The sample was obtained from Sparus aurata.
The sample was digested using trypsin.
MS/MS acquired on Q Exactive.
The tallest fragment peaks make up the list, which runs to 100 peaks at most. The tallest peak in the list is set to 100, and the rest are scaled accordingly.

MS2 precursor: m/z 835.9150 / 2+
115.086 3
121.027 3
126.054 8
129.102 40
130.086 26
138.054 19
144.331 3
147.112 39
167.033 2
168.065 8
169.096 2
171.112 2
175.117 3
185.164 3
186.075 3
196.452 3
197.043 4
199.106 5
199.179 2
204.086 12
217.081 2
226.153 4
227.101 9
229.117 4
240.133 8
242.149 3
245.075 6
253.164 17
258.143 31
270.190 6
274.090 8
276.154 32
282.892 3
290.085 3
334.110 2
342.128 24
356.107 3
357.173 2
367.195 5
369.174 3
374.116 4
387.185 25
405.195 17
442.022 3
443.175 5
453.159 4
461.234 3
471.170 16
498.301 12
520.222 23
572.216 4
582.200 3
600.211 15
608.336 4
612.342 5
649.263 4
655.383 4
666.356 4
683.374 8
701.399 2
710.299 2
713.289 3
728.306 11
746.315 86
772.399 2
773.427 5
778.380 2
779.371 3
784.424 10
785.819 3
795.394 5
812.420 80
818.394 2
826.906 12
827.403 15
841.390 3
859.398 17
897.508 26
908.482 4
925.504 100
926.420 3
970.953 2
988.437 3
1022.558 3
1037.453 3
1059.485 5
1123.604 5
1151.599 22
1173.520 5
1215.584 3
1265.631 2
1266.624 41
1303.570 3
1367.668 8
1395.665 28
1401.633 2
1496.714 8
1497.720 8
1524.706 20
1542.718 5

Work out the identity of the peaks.
147.11 is y1; 276.15 is y2; 405.20 is y3; 520.22 is y4; 649.26 is y5; 746.32 is y6; 859.40 is y7; 988.44 is y8; 1059.49 is y9; 1173.52 is y10; 1401.63 is y12; 779.37 is y13(2+); 270.19 is b2; 498.30 is b4; 612.34 is b5; 683.37 is b6; 812.42 is b7; 925.50 is b8; 1022.56 is b9; 1151.60 is b10; 1266.62 is b11; 1395.67 is b12; 1524.71 is b13; 129.10 is y1-H2O; 130.09 is y1-NH3; 258.14 is y2-H2O; 387.19 is y3-H2O; 728.31 is y6-H2O; 841.39 is y7-H2O; 253.16 is b2-NH3; 666.36 is b6-NH3; 795.39 is b7-NH3; 908.48 is b8-NH3; 655.38 is a6; 784.42 is a7; 897.51 is a8; 1123.60 is a10; 1367.67 is a12; 1496.71 is a13; 826.91 is parent-H2O(2+); 827.40 is parent-NH3(2+); 199.11 is PE-CO internal; 217.08 is ED-CO internal; 227.10 is PE internal; 229.12 is VE internal; 245.08 is ED internal; 342.13 is PED internal; 356.11 is EDE-H2O internal; 374.12 is EDE internal; 471.17 is PEDE internal; 600.21 is PEDEE internal; 1497.72 is a13 M+1

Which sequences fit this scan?
LRVENAELPEDEEK, probability 99%

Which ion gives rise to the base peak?
m/z 925.504 is assigned as b8, that is, the first 8 residues (LRVENAEL), charge 1+.

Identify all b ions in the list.
b2, b4, b5, b6, b7, b8, b9, b10, b11, b12 and b13.